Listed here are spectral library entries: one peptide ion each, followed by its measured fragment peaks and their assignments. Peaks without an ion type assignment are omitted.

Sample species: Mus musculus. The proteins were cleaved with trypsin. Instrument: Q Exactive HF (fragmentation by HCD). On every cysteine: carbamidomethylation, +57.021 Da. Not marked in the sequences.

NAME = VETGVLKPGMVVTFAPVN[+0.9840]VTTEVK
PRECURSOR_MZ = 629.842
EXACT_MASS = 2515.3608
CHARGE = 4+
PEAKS
120.080 | 100 = imm. F
129.102 | 42 = y1-H2O+
130.086 | 15 = y1-NH3+
147.112 | 18 = y1+
169.097 | 7 = int. AP
169.133 | 42 = int. PV-CO
187.107 | 8 = int. VN[+0.9840]-CO
197.127 | 23 = int. PV
201.122 | 45 = a2+
215.101 | 4 = int. VN[+0.9840]
221.127 | 49 = int. TF-CO
229.118 | 34 = b2+
246.181 | 13 = y2+
249.123 | 34 = int. TF
258.144 | 7 = int. TGV
312.154 | 26 = b3-H2O+
387.186 | 4 = b4+
476.268 | 8 = y4+
484.259 | 4 = int. PGMVV
486.253 | 10 = b5+
494.270 | 14 = y9++
577.314 | 20 = y5+
676.383 | 9 = y6+
791.410 | 39 = y7+
890.481 | 17 = y8+
987.526 | 25 = y9+
1065.600 | 8 = y20++
1111.617 | 8 = b11+
ID confidence: 99%

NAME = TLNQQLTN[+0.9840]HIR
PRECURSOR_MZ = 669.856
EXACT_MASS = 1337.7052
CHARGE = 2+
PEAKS
175.118 | 57 = y1+
187.143 | 100 = a2+
215.138 | 31 = b2+
288.201 | 23 = y2+
329.184 | 4 = b3+
371.164 | 4 = int. NQQ
425.260 | 88 = y3+
457.236 | 5 = b4+
540.286 | 25 = y4+
641.334 | 36 = y5+
754.414 | 37 = y6+
865.451 | 6 = y7-NH3+
882.478 | 30 = y7+
1010.532 | 13 = y8+
1124.568 | 16 = y9+
ID confidence: 99%

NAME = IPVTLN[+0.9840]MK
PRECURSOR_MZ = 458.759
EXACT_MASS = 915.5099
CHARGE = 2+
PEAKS
129.102 | 36 = y1-H2O+
130.086 | 23 = y1-NH3+
147.112 | 39 = y1+
169.133 | 80 = int. PV-CO
173.129 | 2 = int. VT-CO
183.148 | 15 = a2+
187.144 | 7 = int. TL-CO
197.127 | 38 = int. PV
201.123 | 8 = int. VT
211.143 | 19 = b2+
215.138 | 5 = int. TL
229.117 | 4 = int. LN[+0.9840]
260.141 | 6 = y2-H2O+
278.152 | 100 = y2+
280.164 | 6 = int. PVT-H2O
298.174 | 20 = int. PVT
310.212 | 2 = b3+
330.166 | 7 = int. TLN[+0.9840]
375.169 | 3 = y3-H2O+
393.176 | 38 = y3+
402.218 | 37 = y7++
411.261 | 6 = b4+
429.231 | 4 = int. VTLN[+0.9840]
506.260 | 15 = y4+
526.286 | 31 = int. PVTLN[+0.9840]
589.302 | 4 = y5-H2O+
607.309 | 52 = y5+
688.369 | 5 = y6-H2O+
706.377 | 29 = y6+
803.425 | 30 = y7+
ID confidence: 99%